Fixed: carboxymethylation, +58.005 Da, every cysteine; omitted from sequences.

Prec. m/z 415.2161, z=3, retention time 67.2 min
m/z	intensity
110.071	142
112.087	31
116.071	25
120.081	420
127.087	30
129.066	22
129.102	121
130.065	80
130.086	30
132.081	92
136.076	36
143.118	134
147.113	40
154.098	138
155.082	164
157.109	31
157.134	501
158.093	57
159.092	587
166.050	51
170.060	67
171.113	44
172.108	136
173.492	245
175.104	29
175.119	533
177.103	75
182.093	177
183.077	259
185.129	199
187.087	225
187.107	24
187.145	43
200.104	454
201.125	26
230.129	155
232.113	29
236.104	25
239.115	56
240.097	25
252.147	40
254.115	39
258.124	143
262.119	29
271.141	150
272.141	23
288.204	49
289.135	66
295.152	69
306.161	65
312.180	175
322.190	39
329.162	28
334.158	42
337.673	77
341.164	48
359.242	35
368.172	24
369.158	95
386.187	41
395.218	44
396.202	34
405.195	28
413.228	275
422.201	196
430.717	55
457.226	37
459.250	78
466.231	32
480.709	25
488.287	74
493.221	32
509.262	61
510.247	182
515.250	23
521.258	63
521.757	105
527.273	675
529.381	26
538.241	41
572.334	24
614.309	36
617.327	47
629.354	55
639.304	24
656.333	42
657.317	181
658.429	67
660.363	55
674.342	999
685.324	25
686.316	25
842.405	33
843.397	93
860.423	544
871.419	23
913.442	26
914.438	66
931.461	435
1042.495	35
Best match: LAQAWFNTHR
Chance of being right: 99%
Mods: none; Elemental formula: C57H82N18O14; Calculated monoisotopic mass: 1242.6258 Da; Precursor mass error: +0.5 ppm; Explained intensity: 70%; Bonds covered: 8 of 9; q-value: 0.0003; Taxon: Homo sapiens; Residues the ladder does not order: L1-A2
What each peak is: {"110.071": "immonium H", "112.087": "immonium R-17", "120.081": "immonium F", "157.109": "y1-18", "157.134": "a2", "158.093": "y1-17", "159.092": "immonium W", "172.108": "int AQ-28", "175.119": "y1", "185.129": "b2", "200.104": "int AQ", "230.129": "int AW-28", "239.115": "int TH", "258.124": "int AW", "262.119": "int FN", "271.141": "int AQA", "295.152": "y2-17", "306.161": "int WF-28", "312.180": "y2", "329.162": "y5-17^2", "334.158": "int WF", "337.673": "y5^2", "386.187": "int QAW", "395.218": "y3-18", "396.202": "y3-17", "405.195": "int AWF", "413.228": "y3", "422.201": "y6-17^2", "430.717": "y6^2", "457.226": "y7-18^2", "466.231": "y7^2", "509.262": "y4-18", "510.247": "y4-17", "521.258": "y8-18^2", "527.273": "y4", "656.333": "y5-18", "657.317": "y5-17", "674.342": "y5", "842.405": "y6-18", "843.397": "y6-17", "860.423": "y6", "913.442": "y7-18", "914.438": "y7-17", "931.461": "y7", "1042.495": "y8-17"}

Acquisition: Taxonomy: Homo sapiens. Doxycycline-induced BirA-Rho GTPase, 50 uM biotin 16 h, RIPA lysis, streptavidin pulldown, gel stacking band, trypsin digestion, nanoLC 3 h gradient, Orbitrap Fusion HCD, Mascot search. Enzymatic digestion was performed using trypsin. For these measurements the instrument was Orbitrap Fusion.